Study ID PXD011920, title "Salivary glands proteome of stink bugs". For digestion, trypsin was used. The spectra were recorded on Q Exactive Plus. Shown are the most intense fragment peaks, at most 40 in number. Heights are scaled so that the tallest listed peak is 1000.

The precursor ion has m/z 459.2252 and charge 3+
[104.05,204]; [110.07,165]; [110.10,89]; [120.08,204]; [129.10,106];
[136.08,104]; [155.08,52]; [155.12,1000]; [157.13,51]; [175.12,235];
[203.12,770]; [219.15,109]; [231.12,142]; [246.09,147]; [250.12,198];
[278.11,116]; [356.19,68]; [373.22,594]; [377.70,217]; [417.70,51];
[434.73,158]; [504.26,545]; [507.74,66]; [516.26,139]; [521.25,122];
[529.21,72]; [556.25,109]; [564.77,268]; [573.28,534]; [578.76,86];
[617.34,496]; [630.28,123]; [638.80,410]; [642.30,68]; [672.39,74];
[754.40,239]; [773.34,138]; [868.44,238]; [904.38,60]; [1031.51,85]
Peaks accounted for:
* 175.12 = y1
* 373.22 = y3
* 504.26 = y4
* 617.34 = y5
* 754.40 = y6
* 377.70 = y6^2
* 868.44 = y7
* 434.73 = y7^2
* 1031.51 = y8
* 516.26 = y8^2
* 573.28 = y9^2
* 638.80 = y10^2
* 231.12 = b2
* 356.19 = y3-NH3
* 507.74 = y8-NH3^2
* 564.77 = y9-NH3^2
* 630.28 = y10-NH3^2
* 203.12 = a2
* 246.09 = internal MN
* 250.12 = internal NY-CO
* 278.11 = internal NY
* 529.21 = internal NYNH
* 104.05 = imm. M
* 110.07 = imm. H
* 136.08 = imm. Y
Sequence: VMNYNHLMPTR [0.99]
Modified residues: none | Share of listed intensity explained: 73% | Bond coverage: 9 of 10 | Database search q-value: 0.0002